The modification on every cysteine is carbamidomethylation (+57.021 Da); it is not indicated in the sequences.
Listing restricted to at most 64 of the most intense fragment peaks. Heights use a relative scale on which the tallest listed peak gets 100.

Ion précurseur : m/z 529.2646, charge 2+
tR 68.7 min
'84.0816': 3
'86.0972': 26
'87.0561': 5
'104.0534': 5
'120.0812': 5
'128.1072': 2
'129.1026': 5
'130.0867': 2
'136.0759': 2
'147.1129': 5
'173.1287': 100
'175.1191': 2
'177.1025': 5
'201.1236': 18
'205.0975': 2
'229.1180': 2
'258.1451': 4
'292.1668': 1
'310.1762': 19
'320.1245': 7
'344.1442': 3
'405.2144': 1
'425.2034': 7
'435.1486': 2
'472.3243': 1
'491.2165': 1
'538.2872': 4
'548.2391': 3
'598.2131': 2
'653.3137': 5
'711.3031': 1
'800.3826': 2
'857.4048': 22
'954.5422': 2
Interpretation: SLGFDIDYK
Match confidence: 99%
Mods: none
Elemental formula: C49H72N10O16
Theoretical neutral mass: 1056.5128 Da
Bonds covered: 7 of 8
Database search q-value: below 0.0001
Protein: NYN domain-containing protein (Pden_1403, A1B1W0)
Location: 23-31
Taxon: Paracoccus denitrificans
Annotated peaks: 147.1129 = y1, 310.1762 = y2, 425.2034 = y3, 538.2872 = y4, 653.3137 = y5, 800.3826 = y6, 857.4048 = y7, 201.1236 = b2, 258.1451 = b3, 405.2144 = b4, 129.1026 = y1-H2O, 130.0867 = y1-NH3, 292.1668 = y2-H2O, 173.1287 = a2, 177.1025 = int(GF-CO), 205.0975 = int(GF), 229.1180 = int(DI), 320.1245 = int(GFD), 344.1442 = int(DID), 491.2165 = int(FDID), 84.0816 = imm. K-NH3, 86.0972 = imm. L/I, 120.0812 = imm. F, 136.0759 = imm. Y

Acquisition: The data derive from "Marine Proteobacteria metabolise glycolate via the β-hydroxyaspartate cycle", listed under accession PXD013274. Sample from Paracoccus denitrificans PD1222. Conditions of this sample: strain: PD1222; material: cells; time: mid-exponential phase; extract: SDS lysate, tryptic peptides (SP3). Digestion was done with trypsin. These spectra were measured on Q Exactive.